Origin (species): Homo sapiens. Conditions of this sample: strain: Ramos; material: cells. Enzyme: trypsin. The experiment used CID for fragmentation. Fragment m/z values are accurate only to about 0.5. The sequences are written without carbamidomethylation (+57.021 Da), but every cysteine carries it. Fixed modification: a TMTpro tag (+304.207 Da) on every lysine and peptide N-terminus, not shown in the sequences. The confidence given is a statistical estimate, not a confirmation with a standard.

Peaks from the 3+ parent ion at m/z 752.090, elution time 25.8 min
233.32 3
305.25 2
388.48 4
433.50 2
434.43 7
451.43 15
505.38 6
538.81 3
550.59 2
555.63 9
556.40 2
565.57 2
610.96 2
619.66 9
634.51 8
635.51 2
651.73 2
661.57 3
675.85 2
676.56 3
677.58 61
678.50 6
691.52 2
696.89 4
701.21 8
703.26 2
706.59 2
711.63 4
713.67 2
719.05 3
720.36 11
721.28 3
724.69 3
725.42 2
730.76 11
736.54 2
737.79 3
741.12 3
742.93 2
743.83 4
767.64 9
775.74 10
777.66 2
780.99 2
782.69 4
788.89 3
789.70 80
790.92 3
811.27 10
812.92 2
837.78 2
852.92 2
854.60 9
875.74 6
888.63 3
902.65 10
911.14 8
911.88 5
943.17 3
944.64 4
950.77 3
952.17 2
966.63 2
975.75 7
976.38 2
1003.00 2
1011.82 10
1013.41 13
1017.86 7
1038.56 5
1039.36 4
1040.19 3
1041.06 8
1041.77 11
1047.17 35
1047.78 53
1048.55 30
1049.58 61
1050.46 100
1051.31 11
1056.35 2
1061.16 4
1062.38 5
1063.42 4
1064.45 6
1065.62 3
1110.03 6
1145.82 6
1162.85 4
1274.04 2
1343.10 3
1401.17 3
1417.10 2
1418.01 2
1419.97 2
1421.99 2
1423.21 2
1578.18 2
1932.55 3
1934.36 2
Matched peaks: {"y1": 451.43, "y3": 677.58, "y4": 1110.03, "y4++": 555.63, "y5++": 619.66, "y6": 1401.17, "y6++": 701.21, "y7++": 782.69, "y8++": 811.27, "y9++": 875.74, "y10++": 911.14, "b2": 505.38, "b3": 634.51, "b4": 691.52, "b5": 854.60, "b7": 1145.82, "b8++": 789.70, "b3 isotope": 635.51, "y3 isotope": 678.50}
Potential peptides:
* EAEGYYQKPEK	confident
Elemental formula: C84[13C]21H163N17[15N]6O30
Share of listed intensity explained: 31%
Backbone bonds with an ion: 9 of 10
Protein match: Transmembrane protein 131-like (TMEM131L, A2VDJ0)
Neutral mass: 2253.248 Da
Order taken from the database: P9-E10